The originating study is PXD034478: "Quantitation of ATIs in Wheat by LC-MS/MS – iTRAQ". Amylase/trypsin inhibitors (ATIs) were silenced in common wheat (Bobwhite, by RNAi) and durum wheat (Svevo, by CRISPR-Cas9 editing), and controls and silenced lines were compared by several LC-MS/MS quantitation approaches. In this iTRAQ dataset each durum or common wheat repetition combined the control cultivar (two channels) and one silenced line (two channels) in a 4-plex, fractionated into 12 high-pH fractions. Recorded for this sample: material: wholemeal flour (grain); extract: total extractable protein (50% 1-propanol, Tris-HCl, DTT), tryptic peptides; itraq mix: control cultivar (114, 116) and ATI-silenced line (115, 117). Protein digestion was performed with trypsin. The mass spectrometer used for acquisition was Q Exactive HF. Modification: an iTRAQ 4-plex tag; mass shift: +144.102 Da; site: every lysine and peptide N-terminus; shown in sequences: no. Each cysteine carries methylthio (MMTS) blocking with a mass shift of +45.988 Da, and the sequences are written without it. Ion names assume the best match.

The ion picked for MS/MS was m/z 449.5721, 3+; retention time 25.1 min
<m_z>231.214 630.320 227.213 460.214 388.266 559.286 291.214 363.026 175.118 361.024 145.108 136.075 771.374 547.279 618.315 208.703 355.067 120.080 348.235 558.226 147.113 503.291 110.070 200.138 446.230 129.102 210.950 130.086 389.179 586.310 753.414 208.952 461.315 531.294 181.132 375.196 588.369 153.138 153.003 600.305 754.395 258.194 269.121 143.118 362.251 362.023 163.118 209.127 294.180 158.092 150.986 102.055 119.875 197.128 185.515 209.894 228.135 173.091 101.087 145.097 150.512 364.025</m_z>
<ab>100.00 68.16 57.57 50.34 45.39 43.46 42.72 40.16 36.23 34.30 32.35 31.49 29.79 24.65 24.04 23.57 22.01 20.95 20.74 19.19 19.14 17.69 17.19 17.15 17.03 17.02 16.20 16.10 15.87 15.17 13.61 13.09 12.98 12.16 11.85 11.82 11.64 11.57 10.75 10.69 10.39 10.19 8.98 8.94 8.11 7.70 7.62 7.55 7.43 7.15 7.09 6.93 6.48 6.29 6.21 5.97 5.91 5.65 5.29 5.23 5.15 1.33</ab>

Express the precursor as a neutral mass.
1345.694 Da, where the mass equals 3 times (m/z − 1.00728).

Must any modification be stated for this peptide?
The answer is no.

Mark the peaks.
175.118 y1; 375.196 y3; 446.230 y4; 547.279 y5; 618.315 y6; 389.179 b2; 460.214 b3; 559.286 b4; 630.320 b5; 158.092 y1-NH3; 600.305 y6-H2O; 102.055 immonium E; 145.108 tag ion

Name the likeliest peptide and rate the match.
{"EDAVAVATAAER": "almost certain, 99%"}

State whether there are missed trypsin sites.
None present.

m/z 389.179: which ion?
The signal at m/z 389.179 corresponds to b2, namely the first 2 residues (ED), charge 1+.

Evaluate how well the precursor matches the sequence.
From the calculated m/z, 449.5726, an error of -1.1 ppm follows.